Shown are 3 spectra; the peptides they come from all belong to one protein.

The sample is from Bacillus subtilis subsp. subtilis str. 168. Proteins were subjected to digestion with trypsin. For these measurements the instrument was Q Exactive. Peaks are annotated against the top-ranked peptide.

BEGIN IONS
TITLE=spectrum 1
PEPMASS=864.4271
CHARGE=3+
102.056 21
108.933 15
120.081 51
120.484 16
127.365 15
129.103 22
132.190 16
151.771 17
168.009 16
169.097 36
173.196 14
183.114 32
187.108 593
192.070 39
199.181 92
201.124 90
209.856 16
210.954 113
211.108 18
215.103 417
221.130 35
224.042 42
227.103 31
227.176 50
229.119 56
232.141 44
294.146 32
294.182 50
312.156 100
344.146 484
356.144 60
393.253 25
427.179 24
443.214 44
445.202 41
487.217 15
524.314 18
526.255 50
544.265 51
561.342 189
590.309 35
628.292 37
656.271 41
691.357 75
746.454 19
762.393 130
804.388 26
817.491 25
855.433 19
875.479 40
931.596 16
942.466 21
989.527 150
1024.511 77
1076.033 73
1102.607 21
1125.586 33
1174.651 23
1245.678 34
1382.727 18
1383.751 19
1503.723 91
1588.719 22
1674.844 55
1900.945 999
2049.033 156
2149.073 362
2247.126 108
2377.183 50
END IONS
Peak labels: 294.182 [y2+ +FK], 393.253 [y3+ +V], 561.342 [y5+ +PA], 746.454 [y7+ +GK], 817.491 [y8+ +A], 1174.651 [y11+ +EDL], 1245.678 [y12+ +A], 1382.727 [y13+ +H], 1674.844 [y15+ +EY], 1900.945 [y17+ +PE], 1024.511 [y18++ +F], 2149.073 [y19+ +T], 2377.183 [y21+ +EV], 215.103 [b2+ +DV], 344.146 [b3+ +E], 443.214 [b4+ +V], 544.265 [b5+ +T], 129.103 [y1-H2O+], 942.466 [y17-NH3++], 526.255 [b5-H2O+], 187.108 [a2+], 169.097 [int. PA], 183.114 [int. VT-H2O], 201.124 [int. VT], 211.108 [int. VE-H2O], 227.103 [int. PE], 229.119 [int. VE], 356.144 [int. PEE], 656.271 [int. PEEYH], 102.056 [immonium E], 120.081 [immonium F]
Peptide call: DVEVTFPEEYHAEDLAGKPAVFK (confident, 99%)

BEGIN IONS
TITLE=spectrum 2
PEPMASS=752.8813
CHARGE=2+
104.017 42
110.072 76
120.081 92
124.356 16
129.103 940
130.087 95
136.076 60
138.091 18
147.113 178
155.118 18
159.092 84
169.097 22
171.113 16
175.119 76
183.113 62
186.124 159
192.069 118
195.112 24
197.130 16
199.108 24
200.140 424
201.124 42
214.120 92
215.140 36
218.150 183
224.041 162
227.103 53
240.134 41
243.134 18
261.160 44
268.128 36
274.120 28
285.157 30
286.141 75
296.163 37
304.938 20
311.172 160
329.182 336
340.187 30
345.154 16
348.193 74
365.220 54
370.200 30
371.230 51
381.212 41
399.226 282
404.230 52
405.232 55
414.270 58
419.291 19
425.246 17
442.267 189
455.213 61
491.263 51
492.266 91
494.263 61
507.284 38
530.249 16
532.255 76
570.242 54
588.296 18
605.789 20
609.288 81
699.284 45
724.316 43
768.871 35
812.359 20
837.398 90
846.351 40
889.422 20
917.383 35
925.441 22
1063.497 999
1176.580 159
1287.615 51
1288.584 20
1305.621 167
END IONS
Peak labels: 147.113 [y1+ +K], 218.150 [y2+ +A], 365.220 [y3+ +F], 494.263 [y4+ +E], 609.288 [y5+ +D], 724.316 [y6+ +D], 837.398 [y7+ +L], 1063.497 [y9+ +PE], 532.255 [y9++], 1176.580 [y10+ +L], 1305.621 [y11+ +E], 200.140 [b2+ +AK], 329.182 [b3+ +E], 442.267 [b4+ +L], 1287.615 [b11+], 129.103 [y1-H2O+], 130.087 [y1-NH3+], 201.124 [y2-NH3+], 348.193 [y3-NH3+], 1288.584 [y11-NH3+], 183.113 [b2-NH3+], 311.172 [b3-H2O+], 414.270 [a4+], 199.108 [int. PE-CO], 215.140 [int. EL-CO], 227.103 [int. PE], 243.134 [int. EL], 340.187 [int. ELP], 371.230 [int. KEL], 455.213 [int. PELD], 570.242 [int. PELDD], 699.284 [int. PELDDE], 120.081 [immonium F]
Peptide call: AKELPELDDEFAK (confident, 99%)

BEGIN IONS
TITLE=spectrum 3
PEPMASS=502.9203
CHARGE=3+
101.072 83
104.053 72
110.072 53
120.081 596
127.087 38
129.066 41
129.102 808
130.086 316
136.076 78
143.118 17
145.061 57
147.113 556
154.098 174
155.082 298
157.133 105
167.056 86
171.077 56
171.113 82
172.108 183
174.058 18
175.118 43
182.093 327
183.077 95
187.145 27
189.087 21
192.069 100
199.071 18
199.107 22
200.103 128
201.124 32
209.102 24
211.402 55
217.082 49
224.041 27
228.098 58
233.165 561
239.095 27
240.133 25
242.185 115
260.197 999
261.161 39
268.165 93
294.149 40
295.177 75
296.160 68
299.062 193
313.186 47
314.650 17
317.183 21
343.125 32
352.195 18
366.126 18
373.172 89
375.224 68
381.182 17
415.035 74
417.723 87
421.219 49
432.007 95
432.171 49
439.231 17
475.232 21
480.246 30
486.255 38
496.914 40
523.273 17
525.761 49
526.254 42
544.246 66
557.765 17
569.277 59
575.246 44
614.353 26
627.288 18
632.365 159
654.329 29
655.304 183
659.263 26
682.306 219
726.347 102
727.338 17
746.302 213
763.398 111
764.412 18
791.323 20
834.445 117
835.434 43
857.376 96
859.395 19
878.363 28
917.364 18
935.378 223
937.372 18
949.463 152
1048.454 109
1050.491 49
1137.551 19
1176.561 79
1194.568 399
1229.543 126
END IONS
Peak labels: 147.113 [y1+ +K], 260.197 [y2+ +L], 375.224 [y3+ +D], 632.365 [y5+ +KE], 763.398 [y6+ +M], 834.445 [y7+ +A], 417.723 [y7++], 949.463 [y8+ +D], 475.232 [y8++], 525.761 [y9++ +T], 1137.551 [y10+ +S], 569.277 [y10++], 1194.568 [y11+ +G], 654.329 [y12++ +I], 200.103 [b2+ +QA], 313.186 [b3+ +I], 129.102 [y1-H2O+], 130.086 [y1-NH3+], 242.185 [y2-H2O+], 486.255 [y4-H2O+], 614.353 [y5-H2O+], 1176.561 [y11-H2O+], 182.093 [b2-H2O+], 183.077 [b2-NH3+], 295.177 [b3-H2O+], 296.160 [b3-NH3+], 352.195 [b4-H2O+], 439.231 [b5-H2O+], 655.304 [b7-H2O+], 726.347 [b8-H2O+], 857.376 [b9-H2O+], 557.765 [b11-H2O++], 1229.543 [b12-H2O+], 101.072 [a1+], 172.108 [a2+], 496.914 [precursor-H2O+++], 143.118 [int. IG-CO], 145.061 [int. GS], 171.077 [int. ST-H2O], 171.113 [int. IG], 189.087 [int. ST], 199.071 [int. TD-H2O], 217.082 [int. TD], 373.172 [int. KED], 104.053 [immonium M]
Peptide call: QAIGSTDAMKEDLK (confident, 99%)

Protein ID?
Trigger factor (tig, P80698).

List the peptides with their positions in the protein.
DVEVTFPEEYHAEDLAGKPAVFK (214-236), AKELPELDDEFAK (244-256), QAIGSTDAMKEDLK (399-412).

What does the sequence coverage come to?
The peptides include 50 of the 424 residues of the protein (12%).